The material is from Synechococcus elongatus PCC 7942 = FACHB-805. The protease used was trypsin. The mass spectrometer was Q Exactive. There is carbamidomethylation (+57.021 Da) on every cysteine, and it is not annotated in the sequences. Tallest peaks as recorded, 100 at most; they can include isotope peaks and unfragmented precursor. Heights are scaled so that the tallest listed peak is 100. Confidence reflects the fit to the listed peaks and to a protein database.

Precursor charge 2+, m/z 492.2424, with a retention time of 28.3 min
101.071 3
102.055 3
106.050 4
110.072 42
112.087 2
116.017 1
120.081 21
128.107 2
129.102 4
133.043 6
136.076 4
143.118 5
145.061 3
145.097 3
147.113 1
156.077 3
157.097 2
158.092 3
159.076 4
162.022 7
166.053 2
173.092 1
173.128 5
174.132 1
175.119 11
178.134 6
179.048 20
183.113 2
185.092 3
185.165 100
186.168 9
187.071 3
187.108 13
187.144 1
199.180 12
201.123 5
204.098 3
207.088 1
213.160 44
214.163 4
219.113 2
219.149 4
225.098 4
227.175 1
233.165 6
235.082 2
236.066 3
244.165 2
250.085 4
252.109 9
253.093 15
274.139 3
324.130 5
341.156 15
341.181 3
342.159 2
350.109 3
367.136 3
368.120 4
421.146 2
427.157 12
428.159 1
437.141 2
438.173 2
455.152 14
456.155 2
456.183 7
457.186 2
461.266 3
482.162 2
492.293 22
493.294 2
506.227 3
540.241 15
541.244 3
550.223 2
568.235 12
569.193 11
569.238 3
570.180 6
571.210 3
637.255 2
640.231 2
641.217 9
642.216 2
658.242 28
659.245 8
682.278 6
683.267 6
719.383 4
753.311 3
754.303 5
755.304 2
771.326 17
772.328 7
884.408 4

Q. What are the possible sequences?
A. VLISDDHNA
Certainty: 0.99

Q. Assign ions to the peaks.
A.
110.072,immonium H
173.128,int(IS-CO)
174.132,int(IS-CO) 13C
183.113,int(IS-H2O)
185.165,a2
186.168,a2 13C
187.071,y2-NH3
199.180,int(LI-CO)
201.123,int(IS)
204.098,y2
213.160,b2
214.163,b2 13C
225.098,int(DH-CO)
227.175,int(LI)
252.109,int(HN)
253.093,int(DH)
324.130,y3-NH3
341.156,y3
342.159,y3 13C
367.136,int(DHN)
368.120,int(DDH)
438.173,y4-H2O
455.152,int(SDDH)
456.155,int(SDDH) 13C
456.183,y4
457.186,y4 13C
482.162,int(DDHN)
571.210,y5
640.231,y6-H2O
641.217,y6-NH3
642.216,y6-NH3 13C
658.242,y6
659.245,y6 13C
753.311,y7-H2O
754.303,y7-NH3
755.304,y7-NH3 13C
771.326,y7
772.328,y7 13C
884.408,y8

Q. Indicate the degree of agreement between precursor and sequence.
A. The m/z calculates to 492.2433, so the error is -1.8 ppm.

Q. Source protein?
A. Light-independent protochlorophyllide reductase subunit B (chlB, Q8GJN0), residues 352 to 360.

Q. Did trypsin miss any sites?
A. No, none.